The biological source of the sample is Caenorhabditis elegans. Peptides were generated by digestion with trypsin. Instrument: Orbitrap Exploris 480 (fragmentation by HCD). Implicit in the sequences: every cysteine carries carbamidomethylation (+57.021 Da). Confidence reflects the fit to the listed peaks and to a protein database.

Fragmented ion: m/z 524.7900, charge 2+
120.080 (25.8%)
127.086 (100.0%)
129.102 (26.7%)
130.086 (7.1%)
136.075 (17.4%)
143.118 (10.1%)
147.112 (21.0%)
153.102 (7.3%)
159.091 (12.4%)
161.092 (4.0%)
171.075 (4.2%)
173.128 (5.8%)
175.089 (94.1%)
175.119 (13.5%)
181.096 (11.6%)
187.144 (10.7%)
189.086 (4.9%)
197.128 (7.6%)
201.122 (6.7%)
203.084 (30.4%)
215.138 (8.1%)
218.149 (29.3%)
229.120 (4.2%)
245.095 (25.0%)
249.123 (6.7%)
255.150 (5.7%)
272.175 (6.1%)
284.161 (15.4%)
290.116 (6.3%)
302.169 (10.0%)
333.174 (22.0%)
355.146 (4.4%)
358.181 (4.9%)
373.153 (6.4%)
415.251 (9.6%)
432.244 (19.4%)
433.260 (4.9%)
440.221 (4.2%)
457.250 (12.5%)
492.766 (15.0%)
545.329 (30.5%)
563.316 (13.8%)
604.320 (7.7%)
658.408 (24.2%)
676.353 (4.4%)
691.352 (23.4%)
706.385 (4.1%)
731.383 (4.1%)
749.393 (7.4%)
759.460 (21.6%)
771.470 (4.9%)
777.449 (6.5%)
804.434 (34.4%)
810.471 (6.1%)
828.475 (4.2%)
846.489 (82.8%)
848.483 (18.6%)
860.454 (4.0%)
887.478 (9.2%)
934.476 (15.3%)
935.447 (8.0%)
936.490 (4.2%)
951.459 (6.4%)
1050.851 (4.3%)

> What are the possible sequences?
AMSTILVDAK (prob. 0.99)

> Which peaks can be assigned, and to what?
  129.102 y1-H2O
  130.086 y1-NH3
  147.112 y1
  161.092 internal ST-CO
  171.075 internal ST-H2O
  175.089 a2
  187.144 internal TI-CO
  189.086 internal ST
  197.128 internal TI-H2O
  201.122 y2-NH3
  203.084 b2
  215.138 internal TI
  218.149 y2
  284.161 internal STI-H2O
  290.116 b3
  302.169 internal STI
  333.174 y3
  373.153 b4-H2O
  415.251 internal STIL
  432.244 y4
  545.329 y5
  658.408 y6
  759.460 y7
  828.475 y8-H2O
  846.489 y8

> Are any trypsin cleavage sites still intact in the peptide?
There are none.

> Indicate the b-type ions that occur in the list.
b2 and b3.